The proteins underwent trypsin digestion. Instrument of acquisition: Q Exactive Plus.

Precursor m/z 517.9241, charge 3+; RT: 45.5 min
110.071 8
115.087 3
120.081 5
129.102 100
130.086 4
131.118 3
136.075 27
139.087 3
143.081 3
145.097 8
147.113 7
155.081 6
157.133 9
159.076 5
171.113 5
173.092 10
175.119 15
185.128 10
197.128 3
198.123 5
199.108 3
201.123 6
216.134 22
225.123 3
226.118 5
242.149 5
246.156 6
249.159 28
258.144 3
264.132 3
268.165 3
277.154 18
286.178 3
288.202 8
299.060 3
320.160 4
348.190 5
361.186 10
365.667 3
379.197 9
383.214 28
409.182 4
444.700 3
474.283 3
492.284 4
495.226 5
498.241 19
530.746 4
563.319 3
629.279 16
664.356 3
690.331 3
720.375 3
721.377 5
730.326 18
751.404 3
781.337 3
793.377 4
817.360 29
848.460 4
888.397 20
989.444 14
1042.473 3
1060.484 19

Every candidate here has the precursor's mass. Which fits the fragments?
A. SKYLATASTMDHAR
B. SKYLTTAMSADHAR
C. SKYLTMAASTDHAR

A (SKYLATASTMDHAR).

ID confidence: firm
Matched peaks: 175.119: y1; 246.156: y2; 383.214: y3; 498.241: y4; 629.279: y5; 730.326: y6; 365.667: y6++; 817.360: y7; 409.182: y7++; 888.397: y8; 444.700: y8++; 989.444: y9; 495.226: y9++; 1060.484: y10; 530.746: y10++; 216.134: b2; 379.197: b3; 492.284: b4; 563.319: b5; 664.356: b6; 1042.473: y10-H2O; 198.123: b2-H2O; 199.108: b2-NH3; 361.186: b3-H2O; 145.097: int. AT-CO; 155.081: int. AT-H2O; 157.133: int. LA-CO; 159.076: int. AS; 173.092: int. AT; 185.128: int. LA; 249.159: int. YL-CO; 268.165: int. LAT-H2O; 277.154: int. YL; 286.178: int. LAT; 348.190: int. YLA; 110.071: imm. H; 136.075: imm. Y